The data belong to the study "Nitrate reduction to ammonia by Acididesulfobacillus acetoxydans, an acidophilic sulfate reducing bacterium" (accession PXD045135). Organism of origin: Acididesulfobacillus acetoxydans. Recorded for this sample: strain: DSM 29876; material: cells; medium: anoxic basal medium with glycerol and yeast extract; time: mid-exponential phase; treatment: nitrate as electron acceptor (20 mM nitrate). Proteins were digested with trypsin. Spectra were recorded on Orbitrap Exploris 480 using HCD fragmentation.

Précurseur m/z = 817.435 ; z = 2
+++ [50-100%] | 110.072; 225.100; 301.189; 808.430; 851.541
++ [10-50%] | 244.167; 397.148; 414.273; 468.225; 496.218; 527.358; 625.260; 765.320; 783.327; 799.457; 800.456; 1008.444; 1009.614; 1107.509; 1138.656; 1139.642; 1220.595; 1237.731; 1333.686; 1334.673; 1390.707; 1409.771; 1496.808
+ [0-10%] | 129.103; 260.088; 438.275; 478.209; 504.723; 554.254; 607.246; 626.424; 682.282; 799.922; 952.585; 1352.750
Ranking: {"HSGDVEGTPGAVLIGPK": "99%"}
Modifications: none; Elemental formula: C71H116N20O24; Share of listed intensity explained: 92%; Cleavages seen: 13 of 16; From protein: Phosphate propanoyltransferase (DEACI_0805, A0A8S0XCS4); Measured neutral mass: 1632.855 Da; Residues whose order the peaks leave open: P9-A11, P16-K17
Annotation: prec-H2O^2+ (808.430), y9 (851.541), immonium H (110.072), b2 (225.100), y3 (301.189), y11 (1009.614), y15 (1409.771), b4 (397.148), y12 (1138.656), b8 (783.327), b6 (625.260), y16 (1496.808), y2 (244.167), b5 (496.218), y4 (414.273), b14 (1333.686), b12 (1107.509), y5 (527.358), b8-H2O (765.320), b13 (1220.595), y13 (1237.731), a5 (468.225), b11 (1008.444), b15 (1390.707), b6-H2O (607.246), y10 (952.585), internal SGD (260.088), b11^2+ (504.723), internal PGAVL (438.275), y1-H2O (129.103), y6 (626.424), b7 (682.282), b5-H2O (478.209), y14 (1352.750), b12^2+ (554.254)